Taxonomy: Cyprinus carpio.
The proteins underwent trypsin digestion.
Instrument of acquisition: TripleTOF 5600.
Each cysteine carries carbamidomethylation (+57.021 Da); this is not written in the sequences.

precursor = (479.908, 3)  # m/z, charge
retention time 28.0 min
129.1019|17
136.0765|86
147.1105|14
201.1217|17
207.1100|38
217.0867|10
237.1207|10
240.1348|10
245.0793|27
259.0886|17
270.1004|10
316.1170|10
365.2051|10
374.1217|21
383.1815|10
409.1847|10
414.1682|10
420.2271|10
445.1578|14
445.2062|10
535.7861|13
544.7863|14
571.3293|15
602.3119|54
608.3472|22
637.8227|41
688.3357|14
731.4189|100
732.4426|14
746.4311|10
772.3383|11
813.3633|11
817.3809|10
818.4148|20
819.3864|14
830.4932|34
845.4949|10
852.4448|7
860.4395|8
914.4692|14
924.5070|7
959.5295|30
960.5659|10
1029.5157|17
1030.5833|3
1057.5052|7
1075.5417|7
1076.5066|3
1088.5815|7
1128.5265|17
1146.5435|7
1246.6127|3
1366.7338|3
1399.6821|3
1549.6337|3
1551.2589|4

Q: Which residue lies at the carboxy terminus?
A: It is lysine (K).

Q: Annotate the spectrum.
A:
m/z 147.1105: y1 +K
m/z 731.4189: y6
m/z 830.4932: y7 +V
m/z 959.5295: y8 +E
m/z 1088.5815: y9 +E
m/z 544.7863: y9^2
m/z 602.3119: y10^2 +D
m/z 637.8227: y11^2 +A
m/z 129.1019: y1-18
m/z 535.7861: y9-18^2
m/z 207.1100: a2
m/z 374.1217: int DEE
m/z 445.1578: int ADEE
m/z 136.0765: imm Y

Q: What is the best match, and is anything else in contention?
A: YADEEVPRSPFK - firm, 99%